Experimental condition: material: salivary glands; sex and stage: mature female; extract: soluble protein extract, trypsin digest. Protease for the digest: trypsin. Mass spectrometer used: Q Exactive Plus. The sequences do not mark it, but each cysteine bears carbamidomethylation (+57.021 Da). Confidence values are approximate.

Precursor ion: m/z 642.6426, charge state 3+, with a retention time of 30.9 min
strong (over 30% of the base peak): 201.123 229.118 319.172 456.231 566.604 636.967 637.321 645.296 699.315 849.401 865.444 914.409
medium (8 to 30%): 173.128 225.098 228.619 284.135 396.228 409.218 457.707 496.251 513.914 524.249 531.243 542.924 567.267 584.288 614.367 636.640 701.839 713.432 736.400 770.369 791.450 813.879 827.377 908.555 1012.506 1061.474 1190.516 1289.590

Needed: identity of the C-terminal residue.
Arginine, i.e. R.

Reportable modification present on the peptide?
No, none to report.

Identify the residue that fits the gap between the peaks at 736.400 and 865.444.
A gap of 129.044 fits glutamate (E), residue mass 129.043.

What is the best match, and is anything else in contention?
DLASHIVEFSQDQHGSR (almost certain, 99%)

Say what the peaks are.
201.12 a2
225.10 int SH
228.62 y4^2+
229.12 b2
284.14 y5-17^2+
319.17 y3
409.22 int LASH
456.23 y4
457.71 y8^2+
496.25 a5
524.25 b5
531.24 y9^2+
542.92 y14^3+
566.60 y15^3+
567.27 y5-17
584.29 y5
636.64 prec-18^3+
636.97 prec-17^3+
637.32 b6
645.30 y11^2+
699.32 y6
701.84 y12^2+
736.40 b7
770.37 y13^2+
813.88 y14^2+
827.38 y7
849.40 y15^2+
865.44 b8
914.41 y8
1012.51 b9
1061.47 y9
1190.52 y10
1289.59 y11